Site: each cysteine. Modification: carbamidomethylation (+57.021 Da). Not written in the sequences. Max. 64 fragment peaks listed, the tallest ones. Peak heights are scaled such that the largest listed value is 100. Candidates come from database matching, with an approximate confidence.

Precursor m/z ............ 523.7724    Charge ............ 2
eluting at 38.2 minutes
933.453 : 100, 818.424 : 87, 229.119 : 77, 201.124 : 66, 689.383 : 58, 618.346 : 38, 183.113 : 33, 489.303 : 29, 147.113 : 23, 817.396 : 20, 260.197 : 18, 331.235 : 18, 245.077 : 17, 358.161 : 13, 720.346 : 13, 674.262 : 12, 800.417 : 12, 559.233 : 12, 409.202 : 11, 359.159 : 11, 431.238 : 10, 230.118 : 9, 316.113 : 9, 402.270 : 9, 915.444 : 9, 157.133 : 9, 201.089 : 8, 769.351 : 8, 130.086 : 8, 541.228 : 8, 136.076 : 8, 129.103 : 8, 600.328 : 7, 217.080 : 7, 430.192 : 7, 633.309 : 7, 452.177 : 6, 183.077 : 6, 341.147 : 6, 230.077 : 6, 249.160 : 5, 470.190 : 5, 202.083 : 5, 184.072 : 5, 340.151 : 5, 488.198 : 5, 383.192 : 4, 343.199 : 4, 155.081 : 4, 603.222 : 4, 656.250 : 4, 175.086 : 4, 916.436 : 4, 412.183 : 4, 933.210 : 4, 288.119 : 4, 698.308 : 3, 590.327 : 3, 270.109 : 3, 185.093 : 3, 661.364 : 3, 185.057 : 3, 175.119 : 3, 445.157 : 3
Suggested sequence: LDEAESAAIK
Chance of being right: 99%
Calculated monoisotopic mass: 1045.5292 Da | Precursor mass error: +1.0 ppm | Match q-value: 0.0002 | Protein match: Myosin heavy chain (RvY_17692, A0A1D1W301) | Residues: 1804-1813 | Measured neutral mass: 1045.530 Da
Ion assignments: 147.113 = y1+, 260.197 = y2+, 331.235 = y3+, 402.270 = y4+, 489.303 = y5+, 618.346 = y6+, 689.383 = y7+, 818.424 = y8+, 933.453 = y9+, 229.119 = b2+, 358.161 = b3+, 129.103 = y1-H2O+, 130.086 = y1-NH3+, 800.417 = y8-H2O+, 915.444 = y9-H2O+, 340.151 = b3-H2O+, 201.124 = a2+, 183.077 = internal EA-H2O, 201.089 = internal EA, 217.080 = internal ES, 245.077 = internal DE, 270.109 = internal AES-H2O, 288.119 = internal AES, 316.113 = internal DEA, 343.199 = internal SAAI, 359.159 = internal AESA, 445.157 = internal DEAE

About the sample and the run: Species listed for the study: Ramazzottius varieornatus and Hypsibius exemplaris. The sample: material: storage cells; treatment: starved 48 h. The peptides result from digestion with trypsin. The instrument in this experiment was Orbitrap Exploris 480; ions were fragmented by HCD.